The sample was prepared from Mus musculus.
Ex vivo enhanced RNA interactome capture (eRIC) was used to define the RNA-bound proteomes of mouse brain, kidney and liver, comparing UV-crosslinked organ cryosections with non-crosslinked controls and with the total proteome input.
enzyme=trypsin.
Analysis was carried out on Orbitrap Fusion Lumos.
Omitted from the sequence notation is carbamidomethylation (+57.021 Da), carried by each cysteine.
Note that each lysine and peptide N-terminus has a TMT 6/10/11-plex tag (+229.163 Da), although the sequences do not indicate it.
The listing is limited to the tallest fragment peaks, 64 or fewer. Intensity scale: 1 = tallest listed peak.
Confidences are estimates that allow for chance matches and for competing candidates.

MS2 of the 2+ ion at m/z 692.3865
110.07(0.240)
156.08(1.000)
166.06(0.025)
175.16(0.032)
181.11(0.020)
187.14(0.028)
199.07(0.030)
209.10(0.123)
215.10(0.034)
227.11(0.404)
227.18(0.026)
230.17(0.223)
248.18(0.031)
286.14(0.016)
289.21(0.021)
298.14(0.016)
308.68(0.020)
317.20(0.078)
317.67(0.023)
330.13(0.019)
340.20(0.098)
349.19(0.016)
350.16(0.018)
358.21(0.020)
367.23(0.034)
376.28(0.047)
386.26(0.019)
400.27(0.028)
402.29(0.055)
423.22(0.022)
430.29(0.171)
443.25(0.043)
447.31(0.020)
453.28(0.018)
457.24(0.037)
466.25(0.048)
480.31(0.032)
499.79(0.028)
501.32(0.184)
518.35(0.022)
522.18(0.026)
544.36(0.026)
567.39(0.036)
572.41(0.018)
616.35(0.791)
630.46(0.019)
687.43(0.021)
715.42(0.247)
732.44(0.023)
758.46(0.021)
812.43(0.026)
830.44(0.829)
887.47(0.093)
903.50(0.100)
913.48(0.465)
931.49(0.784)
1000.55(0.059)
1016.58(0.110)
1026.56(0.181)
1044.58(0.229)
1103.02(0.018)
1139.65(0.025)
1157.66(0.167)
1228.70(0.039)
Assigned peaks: 110.07 H immonium | 156.08 y1 | 209.10 y2-18 | 215.10 internal DV | 227.11 y2 | 227.18 internal IL | 230.17 tag ion | 286.14 internal ADV | 289.21 a1 | 317.20 b1 | 330.13 internal DVD | 340.20 y3 | 402.29 a2 | 430.29 b2 | 443.25 internal DTIL | 453.28 y4 | 501.32 b3 | 616.35 b4 | 687.43 a5 | 715.42 b5 | 812.43 b6-18 | 830.44 b6 | 903.50 a7 | 913.48 b7-18 | 931.49 b7 | 1016.58 a8 | 1026.56 b8-18 | 1044.58 b8 | 1139.65 b9-18 | 1157.66 b9 | 1228.70 b10
Plausible peptides:
1. SLADVDTILAH [very high]
Precursor mass error: -1.7 ppm
Explained intensity: 88%
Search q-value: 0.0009
Measured neutral mass: 1382.758 Da
Cleavage: one end was not made by the enzyme